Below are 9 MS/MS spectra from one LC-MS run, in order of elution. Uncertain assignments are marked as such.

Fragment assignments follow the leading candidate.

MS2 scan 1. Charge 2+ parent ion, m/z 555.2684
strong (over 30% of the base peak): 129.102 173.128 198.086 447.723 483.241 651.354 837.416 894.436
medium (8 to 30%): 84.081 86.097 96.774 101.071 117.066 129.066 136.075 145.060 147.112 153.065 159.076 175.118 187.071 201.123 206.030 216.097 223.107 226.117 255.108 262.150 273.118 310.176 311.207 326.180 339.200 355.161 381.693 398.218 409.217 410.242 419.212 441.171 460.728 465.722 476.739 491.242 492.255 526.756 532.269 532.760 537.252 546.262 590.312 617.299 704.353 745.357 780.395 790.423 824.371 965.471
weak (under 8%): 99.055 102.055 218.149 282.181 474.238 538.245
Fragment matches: {"175.118": "y1", "262.150": "y2", "409.217": "y3", "651.354": "y5", "326.180": "y5^2+", "780.395": "y6", "837.416": "y7", "419.212": "y7^2+", "894.436": "y8", "447.723": "y8^2+", "965.471": "y9", "483.241": "y9^2+", "526.756": "y10^2+", "145.060": "b2", "216.097": "b3", "273.118": "b4", "381.693": "y6-H2O^2+", "474.238": "y9-H2O^2+", "198.086": "b3-H2O", "255.108": "b4-H2O", "441.171": "b6-H2O", "117.066": "a2", "546.262": "precursor-H2O^2+", "101.071": "internal AG-CO", "129.066": "internal AG", "159.076": "internal SA", "187.071": "internal GE", "102.055": "immonium E"}
Top candidate: GSAGGEGK[+57.0215]FSR - more likely than not

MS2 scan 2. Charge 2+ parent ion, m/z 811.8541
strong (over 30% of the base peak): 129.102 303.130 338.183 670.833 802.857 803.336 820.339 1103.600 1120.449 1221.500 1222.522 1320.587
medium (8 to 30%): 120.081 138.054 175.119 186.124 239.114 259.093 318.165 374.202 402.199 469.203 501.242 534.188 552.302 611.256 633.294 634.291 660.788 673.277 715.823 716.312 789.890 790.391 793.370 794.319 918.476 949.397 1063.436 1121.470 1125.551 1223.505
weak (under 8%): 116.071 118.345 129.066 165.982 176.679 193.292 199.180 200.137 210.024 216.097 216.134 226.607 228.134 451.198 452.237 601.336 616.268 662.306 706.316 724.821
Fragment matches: {"175.119": "y1", "616.268": "y4", "673.277": "y5", "820.339": "y6", "949.397": "y7", "1063.436": "y8", "1120.449": "y9", "1221.500": "y10", "611.256": "y10^2+", "1320.587": "y11", "660.788": "y11^2+", "724.821": "y12^2+", "303.130": "b3", "402.199": "b4", "715.823": "y12-H2O^2+", "716.312": "y12-NH3^2+", "374.202": "a4", "802.857": "precursor-H2O^2+", "803.336": "precursor-NH3^2+", "200.137": "internal QV-CO", "216.097": "internal SQ", "228.134": "internal QV", "120.081": "immonium F"}
Top candidate: SSQVTGNEFGSC[+57.0215]H[+57.0215]R - more likely than not

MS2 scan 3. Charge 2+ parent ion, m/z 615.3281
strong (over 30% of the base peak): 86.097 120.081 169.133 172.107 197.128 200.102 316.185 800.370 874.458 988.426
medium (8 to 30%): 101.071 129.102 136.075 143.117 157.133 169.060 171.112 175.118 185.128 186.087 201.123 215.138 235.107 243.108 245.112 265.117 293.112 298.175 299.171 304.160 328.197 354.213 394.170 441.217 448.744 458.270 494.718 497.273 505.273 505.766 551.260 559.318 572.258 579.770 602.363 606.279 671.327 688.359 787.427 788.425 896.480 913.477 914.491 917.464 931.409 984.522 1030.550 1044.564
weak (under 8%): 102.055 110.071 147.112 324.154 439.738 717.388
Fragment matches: {"175.118": "y1", "602.363": "y6", "717.388": "y7", "788.425": "y8", "917.464": "y9", "1030.550": "y10", "200.102": "b2", "328.197": "y3-NH3", "101.071": "a1", "172.107": "a2", "86.097": "immonium L/I", "102.055": "immonium E"}
Top candidate: [+57.0215]-AAIEADTGVGLR - more likely than not

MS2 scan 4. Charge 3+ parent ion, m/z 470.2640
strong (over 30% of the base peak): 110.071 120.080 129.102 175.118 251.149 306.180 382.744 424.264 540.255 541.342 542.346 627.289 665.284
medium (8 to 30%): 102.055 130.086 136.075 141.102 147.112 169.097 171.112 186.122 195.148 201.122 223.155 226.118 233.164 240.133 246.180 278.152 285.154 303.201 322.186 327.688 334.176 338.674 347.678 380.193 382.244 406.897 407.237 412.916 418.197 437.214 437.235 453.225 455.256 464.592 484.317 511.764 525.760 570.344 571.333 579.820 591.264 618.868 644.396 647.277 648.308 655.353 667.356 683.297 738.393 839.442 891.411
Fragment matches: {"303.201": "y2", "644.396": "y5", "579.820": "y10^2+", "251.149": "b2", "322.186": "b3", "437.214": "b4", "347.678": "b6^2+", "338.674": "b6-H2O^2+", "223.155": "a2", "464.592": "precursor-NH3^3+", "102.055": "immonium E", "110.071": "immonium H"}
Top candidate: HLADKEADILK[+57.0215]V - about even; else HLADKEAD[+57.0215]ILKV - less likely
Positional isomers that this scan does not fully resolve.

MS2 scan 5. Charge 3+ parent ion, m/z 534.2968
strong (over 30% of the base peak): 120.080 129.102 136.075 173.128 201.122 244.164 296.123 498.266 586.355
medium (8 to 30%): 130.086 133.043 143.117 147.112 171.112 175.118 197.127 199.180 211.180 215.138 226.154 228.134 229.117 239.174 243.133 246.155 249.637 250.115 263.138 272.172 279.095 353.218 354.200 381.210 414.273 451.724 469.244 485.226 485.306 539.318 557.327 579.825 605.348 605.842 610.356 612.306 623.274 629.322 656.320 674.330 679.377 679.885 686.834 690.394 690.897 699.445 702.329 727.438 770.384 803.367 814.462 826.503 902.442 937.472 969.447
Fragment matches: {"147.112": "y1", "244.164": "y2", "414.273": "y4", "485.306": "y5", "586.355": "y6", "814.462": "y8", "201.122": "b2", "674.330": "b6", "902.442": "b8", "451.724": "b8^2+", "129.102": "y1-H2O", "130.086": "y1-NH3", "226.154": "y2-H2O", "656.320": "b6-H2O", "770.384": "b7-NH3", "173.128": "a2"}
Top candidate: VTKEESIDLTAGIPK - almost certain
Monoisotopic mass: 1599.8720 Da | Intensity explained: 36% | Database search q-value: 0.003

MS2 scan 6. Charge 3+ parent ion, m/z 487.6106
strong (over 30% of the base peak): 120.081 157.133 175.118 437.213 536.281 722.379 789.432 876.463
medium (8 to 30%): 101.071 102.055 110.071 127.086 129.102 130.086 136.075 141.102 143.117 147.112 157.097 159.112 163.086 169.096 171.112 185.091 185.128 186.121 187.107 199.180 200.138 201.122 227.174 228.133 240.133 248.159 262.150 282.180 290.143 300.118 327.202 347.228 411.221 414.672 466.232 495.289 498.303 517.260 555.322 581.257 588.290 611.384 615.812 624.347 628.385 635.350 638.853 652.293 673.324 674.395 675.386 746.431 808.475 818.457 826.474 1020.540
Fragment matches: {"175.118": "y1", "290.143": "y2", "437.213": "y3", "536.281": "y4", "635.350": "y5", "722.379": "y6", "1020.540": "y9", "638.853": "y11^2+", "185.128": "b2", "498.303": "b5", "611.384": "b6", "826.474": "b8", "157.133": "a2", "101.071": "immonium Q", "120.081": "immonium F"}
Top candidate: AIAK[+57.0215]GIQSVVFDR - more likely than not

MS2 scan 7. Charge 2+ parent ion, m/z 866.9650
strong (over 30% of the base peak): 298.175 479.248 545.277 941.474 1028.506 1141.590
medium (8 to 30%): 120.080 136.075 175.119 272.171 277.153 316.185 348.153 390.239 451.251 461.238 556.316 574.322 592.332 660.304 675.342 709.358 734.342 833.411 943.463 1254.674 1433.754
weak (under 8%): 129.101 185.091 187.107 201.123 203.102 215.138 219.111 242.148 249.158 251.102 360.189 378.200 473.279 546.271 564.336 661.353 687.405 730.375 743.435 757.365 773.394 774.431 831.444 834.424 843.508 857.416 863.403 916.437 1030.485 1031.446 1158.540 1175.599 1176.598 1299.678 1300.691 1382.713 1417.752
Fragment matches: {"175.119": "y1", "545.277": "y5", "660.304": "y6", "773.394": "y7", "941.474": "y9", "1028.506": "y10", "1141.590": "y11", "1254.674": "y12", "203.102": "b2", "316.185": "b3", "479.248": "b4", "592.332": "b5", "185.091": "b2-H2O", "298.175": "b3-H2O", "461.238": "b4-H2O", "574.322": "b5-H2O", "687.405": "b6-H2O", "774.431": "b7-H2O", "451.251": "a4", "564.336": "a5", "201.123": "internal IS", "215.138": "internal TL", "249.158": "internal LY-CO", "277.153": "internal LY", "360.189": "internal TLY-H2O", "378.200": "internal TLY", "390.239": "internal LYI", "136.075": "immonium Y"}
Top candidate: TTLYIISPALN[+0.9840]GGQQR - almost certain
Monoisotopic mass: 1731.9155 Da | Intensity explained: 70% | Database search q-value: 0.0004

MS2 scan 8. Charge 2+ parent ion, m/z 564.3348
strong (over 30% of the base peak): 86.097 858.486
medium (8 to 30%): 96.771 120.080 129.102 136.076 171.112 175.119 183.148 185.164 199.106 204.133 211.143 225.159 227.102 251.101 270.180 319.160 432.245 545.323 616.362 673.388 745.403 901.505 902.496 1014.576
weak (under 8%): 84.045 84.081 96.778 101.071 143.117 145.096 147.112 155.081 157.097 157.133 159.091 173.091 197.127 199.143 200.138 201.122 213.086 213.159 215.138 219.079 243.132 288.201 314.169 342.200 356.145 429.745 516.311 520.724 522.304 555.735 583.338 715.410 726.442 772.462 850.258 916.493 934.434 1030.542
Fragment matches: {"147.112": "y1", "319.160": "y2", "432.245": "y3", "545.323": "y4", "616.362": "y5", "745.403": "y6", "858.486": "y7", "429.745": "y7^2+", "1014.576": "y9", "171.112": "b2", "270.180": "b3", "583.338": "b6", "129.102": "y1-H2O", "143.117": "a2", "157.097": "internal GV", "185.164": "internal VL-CO", "213.159": "internal VL", "215.138": "internal LE-CO", "243.132": "internal LE", "314.169": "internal LEA", "342.200": "internal VLE", "84.045": "immonium E-H2O", "84.081": "immonium K-NH3", "86.097": "immonium L/I"}
Top candidate: IGVLEALID[+57.0215]K - more likely than not

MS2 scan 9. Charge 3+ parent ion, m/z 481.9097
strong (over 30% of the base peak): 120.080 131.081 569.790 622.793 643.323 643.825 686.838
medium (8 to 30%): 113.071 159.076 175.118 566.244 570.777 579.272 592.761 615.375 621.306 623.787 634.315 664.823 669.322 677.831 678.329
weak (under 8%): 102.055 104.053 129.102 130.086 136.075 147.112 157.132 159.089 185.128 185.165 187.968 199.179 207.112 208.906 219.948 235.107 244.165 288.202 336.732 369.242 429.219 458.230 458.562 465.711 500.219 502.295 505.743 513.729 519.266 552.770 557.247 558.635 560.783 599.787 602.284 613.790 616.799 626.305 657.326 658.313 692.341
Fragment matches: {"147.112": "y1", "502.295": "y4", "615.375": "y5", "519.266": "y9^2+", "569.790": "y10^2+", "643.323": "y11^2+", "429.219": "y11^3+", "686.838": "y12^2+", "458.230": "y12^3+", "159.076": "b2", "129.102": "y1-H2O", "130.086": "y1-NH3", "560.783": "y10-H2O^2+", "634.315": "y11-H2O^2+", "677.831": "y12-H2O^2+", "678.329": "y12-NH3^2+", "131.081": "a2", "157.132": "internal AL-CO", "185.128": "internal AL", "207.112": "internal SF-CO", "235.107": "internal SF", "120.080": "immonium F", "458.562": "y12^3+ M+1", "643.825": "y11^2+ M+1"}
Top candidate: ASFTAEALLQNLK, carrying a calcium ion in place of two protons (+37.947 Da) at an undetermined site - highly likely

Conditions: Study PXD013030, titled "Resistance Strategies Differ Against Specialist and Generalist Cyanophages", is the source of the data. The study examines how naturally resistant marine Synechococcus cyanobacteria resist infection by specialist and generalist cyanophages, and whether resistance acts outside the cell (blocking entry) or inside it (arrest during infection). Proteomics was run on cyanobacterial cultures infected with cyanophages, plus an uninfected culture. Conditions of this sample: organism: Synechococcus; treatment: cyanophage infection. Protease used: trypsin. Spectra were recorded on Q Exactive using HCD fragmentation.